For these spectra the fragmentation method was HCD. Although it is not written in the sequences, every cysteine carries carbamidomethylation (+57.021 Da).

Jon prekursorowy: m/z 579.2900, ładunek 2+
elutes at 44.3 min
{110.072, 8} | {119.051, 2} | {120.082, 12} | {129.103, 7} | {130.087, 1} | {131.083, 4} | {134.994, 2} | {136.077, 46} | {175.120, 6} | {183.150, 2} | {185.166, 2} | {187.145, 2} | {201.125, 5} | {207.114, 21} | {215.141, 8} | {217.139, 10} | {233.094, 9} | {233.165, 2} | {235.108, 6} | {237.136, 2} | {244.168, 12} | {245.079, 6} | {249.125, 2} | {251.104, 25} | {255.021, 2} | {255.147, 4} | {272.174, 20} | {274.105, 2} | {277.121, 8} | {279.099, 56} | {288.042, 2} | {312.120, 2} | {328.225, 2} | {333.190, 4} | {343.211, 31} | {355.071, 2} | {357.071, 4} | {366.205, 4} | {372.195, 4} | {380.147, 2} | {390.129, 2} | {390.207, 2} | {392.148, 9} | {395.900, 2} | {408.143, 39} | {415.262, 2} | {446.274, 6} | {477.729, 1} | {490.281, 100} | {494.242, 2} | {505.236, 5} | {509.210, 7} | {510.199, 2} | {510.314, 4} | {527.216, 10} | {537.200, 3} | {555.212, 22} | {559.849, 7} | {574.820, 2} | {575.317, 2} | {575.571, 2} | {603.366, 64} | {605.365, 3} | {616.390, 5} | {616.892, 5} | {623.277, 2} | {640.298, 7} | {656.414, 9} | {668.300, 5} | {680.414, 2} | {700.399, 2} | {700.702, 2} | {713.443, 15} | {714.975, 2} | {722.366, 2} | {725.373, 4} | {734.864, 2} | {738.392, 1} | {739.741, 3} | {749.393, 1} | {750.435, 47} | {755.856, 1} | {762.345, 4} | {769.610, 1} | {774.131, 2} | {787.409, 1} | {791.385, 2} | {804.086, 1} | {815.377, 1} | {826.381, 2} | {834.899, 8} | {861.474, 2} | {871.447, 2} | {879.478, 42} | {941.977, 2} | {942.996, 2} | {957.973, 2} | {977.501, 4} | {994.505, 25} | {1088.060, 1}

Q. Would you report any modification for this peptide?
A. No modifications to list.

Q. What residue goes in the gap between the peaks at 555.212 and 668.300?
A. The observed gap, 113.088, agrees with the residue mass of leucine or isoleucine (L/I), 113.084.

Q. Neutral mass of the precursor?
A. Neutral mass = 2 × (m/z − 1.00728) = 1156.565 Da.

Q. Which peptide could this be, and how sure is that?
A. YDEFIFAPR
Estimated confidence: 0.99

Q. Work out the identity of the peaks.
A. 175.12 [y1]; 272.17 [y2]; 343.21 [y3]; 490.28 [y4]; 603.37 [y5]; 750.44 [y6]; 879.48 [y7]; 994.51 [y8]; 279.10 [b2]; 408.14 [b3]; 555.21 [b4]; 668.30 [b5]; 255.15 [y2-NH3]; 861.47 [y7-H2O]; 390.13 [b3-H2O]; 537.20 [b4-H2O]; 251.10 [a2]; 380.15 [a3]; 527.22 [a4]; 640.30 [a5]; 245.08 [int DE]; 249.13 [int EF-CO]; 277.12 [int EF]; 372.20 [int EFI-H2O]; 390.21 [int EFI]; 392.15 [int DEF]; 505.24 [int DEFI]; 120.08 [immonium F]; 136.08 [immonium Y]

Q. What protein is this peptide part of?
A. Aspartyl aminopeptidase (DNPEP, Q9ULA0), residues 264 to 272.